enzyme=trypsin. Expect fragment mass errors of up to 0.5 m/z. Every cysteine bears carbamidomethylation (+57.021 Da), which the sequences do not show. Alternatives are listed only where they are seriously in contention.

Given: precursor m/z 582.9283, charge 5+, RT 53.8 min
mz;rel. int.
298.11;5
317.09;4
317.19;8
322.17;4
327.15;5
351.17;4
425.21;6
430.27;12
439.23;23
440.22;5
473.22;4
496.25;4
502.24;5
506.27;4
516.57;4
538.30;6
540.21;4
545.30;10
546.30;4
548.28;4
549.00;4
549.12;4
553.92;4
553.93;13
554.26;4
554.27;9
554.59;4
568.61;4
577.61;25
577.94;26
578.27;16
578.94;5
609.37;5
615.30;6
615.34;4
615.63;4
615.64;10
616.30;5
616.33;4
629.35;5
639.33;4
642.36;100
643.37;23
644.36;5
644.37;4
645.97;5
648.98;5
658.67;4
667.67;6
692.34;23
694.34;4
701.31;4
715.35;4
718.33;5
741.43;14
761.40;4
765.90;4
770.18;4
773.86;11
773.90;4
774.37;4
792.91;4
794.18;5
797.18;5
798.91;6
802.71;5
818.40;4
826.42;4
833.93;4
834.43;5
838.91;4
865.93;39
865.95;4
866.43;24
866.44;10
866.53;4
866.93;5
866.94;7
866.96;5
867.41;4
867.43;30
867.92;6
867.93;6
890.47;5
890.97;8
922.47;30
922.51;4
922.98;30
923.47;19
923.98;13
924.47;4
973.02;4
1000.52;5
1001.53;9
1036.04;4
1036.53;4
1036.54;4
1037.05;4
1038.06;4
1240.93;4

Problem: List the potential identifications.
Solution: M(+15.99)RVSEVYHGRLAMLAIVGAVVPDILGK
Probability correct: 98%

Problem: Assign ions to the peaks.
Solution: 317.19 (y3) | 430.27 (y4) | 473.22 (b4-17) | 545.30 (y5) | 546.30 (y5 13C) | 553.93 (b14^3) | 577.94 (b15^3) | 615.64 (b16^3) | 642.36 (y6) | 643.37 (y6 13C) | 701.31 (b6-17) | 718.33 (b6) | 741.43 (y7) | 773.86 (b13^2) | 865.93 (b15^2) | 922.98 (b16^2) | 1036.04 (b19^2)

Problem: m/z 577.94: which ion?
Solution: mz=577.94; ion=b15^3; description=the first 15 residues (MRVSEVYHGRLAMLA), charge 3+

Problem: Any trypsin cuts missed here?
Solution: The enzyme failed to cut after R2 and R10, giving a count of 2.

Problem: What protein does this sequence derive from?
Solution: Chloroplast light-harvesting complex I protein (Lhca5, A8HPC6), residues 233 to 259.

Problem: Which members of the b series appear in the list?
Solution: b6, b13, b14, b15, b16 and b19.